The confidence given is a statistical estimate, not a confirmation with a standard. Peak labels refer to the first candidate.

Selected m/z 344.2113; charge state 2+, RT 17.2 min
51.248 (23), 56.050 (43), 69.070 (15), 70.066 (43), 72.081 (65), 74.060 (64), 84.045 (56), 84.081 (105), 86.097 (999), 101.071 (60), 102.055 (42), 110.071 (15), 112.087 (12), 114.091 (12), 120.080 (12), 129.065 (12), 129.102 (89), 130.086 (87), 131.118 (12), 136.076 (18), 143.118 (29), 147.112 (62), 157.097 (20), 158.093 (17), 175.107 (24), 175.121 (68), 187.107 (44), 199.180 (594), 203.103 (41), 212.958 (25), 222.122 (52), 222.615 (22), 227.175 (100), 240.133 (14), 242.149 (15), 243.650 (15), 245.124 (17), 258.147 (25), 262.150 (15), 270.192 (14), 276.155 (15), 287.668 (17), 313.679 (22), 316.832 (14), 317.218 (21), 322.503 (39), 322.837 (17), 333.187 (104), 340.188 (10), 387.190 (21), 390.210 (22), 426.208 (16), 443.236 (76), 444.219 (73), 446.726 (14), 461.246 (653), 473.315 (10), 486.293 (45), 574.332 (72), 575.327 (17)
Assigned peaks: 175.12 y1; 262.15 y2; 390.21 y4; 461.25 y5; 574.33 y6; 287.67 y6++; 227.18 b2; 158.09 y1-NH3; 245.12 y2-NH3; 443.24 y5-H2O; 444.22 y5-NH3; 222.12 y5-H2O++; 222.62 y5-NH3++; 199.18 a2; 101.07 internal AG-CO; 129.07 internal AG; 86.10 immonium L/I; 112.09 immonium R-NH3
Likeliest peptide: IIAAGSR (probable, 90%)
PTMs: none; Formula: C29H54N10O9; Backbone bonds with an ion: 5 of 6; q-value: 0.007; From protein: LLGL scribble cell polarity complex component 2 (LLGL2, A0AAA9SWS7); Residues: 491-497; Taxon: Bos taurus; Precursor neutral mass: 686.408 Da; Stretches of unproven order: A4-G5

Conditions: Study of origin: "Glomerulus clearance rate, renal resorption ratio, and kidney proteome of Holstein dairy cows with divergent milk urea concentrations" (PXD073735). The sample under study is from Bos taurus. The sample: strain: German Holstein; material: kidney cortex and medulla; medium: total mixed ration, 15% crude protein. The protein sample was treated with trypsin for digestion. Measured on Q Exactive HF.